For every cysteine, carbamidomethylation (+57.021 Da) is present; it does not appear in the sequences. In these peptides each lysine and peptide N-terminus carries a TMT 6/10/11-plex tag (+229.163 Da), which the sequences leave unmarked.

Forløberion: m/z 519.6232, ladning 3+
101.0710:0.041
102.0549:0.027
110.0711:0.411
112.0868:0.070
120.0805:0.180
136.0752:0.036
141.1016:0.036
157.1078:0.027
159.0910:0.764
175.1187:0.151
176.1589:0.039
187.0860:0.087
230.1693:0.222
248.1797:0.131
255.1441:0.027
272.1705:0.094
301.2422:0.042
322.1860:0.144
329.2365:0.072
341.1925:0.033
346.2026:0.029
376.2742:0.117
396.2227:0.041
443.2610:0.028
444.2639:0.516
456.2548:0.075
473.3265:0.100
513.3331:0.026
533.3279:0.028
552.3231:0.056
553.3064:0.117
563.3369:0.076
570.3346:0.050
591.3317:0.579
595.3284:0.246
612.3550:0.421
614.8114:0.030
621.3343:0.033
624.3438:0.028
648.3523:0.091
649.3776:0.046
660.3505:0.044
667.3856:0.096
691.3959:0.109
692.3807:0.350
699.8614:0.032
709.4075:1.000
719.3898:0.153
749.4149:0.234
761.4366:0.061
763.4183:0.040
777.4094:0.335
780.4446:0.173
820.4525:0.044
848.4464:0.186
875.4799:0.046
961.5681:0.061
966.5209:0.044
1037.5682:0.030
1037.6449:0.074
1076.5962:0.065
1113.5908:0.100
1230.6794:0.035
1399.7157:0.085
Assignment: VDFWAPPSRPR
Match probability: 99%
Mods: only the fixed ones; Molecular formula: C70[13C]4H110N19[15N]O17; From protein: Peptidase M14 domain-containing protein (NEMVEDRAFT_v1g87987, A7RNM7); Location: 28-38; Stretches of unproven order: P7-R9
Ions assigned:
709.4075,y6
159.0910,imm(W)
591.3317,b3
444.2639,b2
612.3550,y5
692.3807,y6-NH3
777.4094,b4
595.3284,y5-NH3
749.4149,a4
230.1693,tag ion
848.4464,b5
120.0805,imm(F)
780.4446,y7
175.1187,y1
691.3959,y6-H2O
1113.5908,y9
272.1705,y2
563.3369,a3
329.2365,b1
112.0868,imm(R-NH3)
820.4525,a5
966.5209,y8
301.2422,a1
763.4183,y7-NH3
341.1925,internal-PSR
614.8114,y10++
346.2026,y6-H2O++
255.1441,y2-NH3
157.1078,y1-H2O

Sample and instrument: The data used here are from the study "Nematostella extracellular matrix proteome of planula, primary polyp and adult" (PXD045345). Biological source: Nematostella vectensis. Sample conditions: material: decellularized mesoglea (extracellular matrix). Proteins were proteolysed with trypsin. The mass spectrometer was Q Exactive.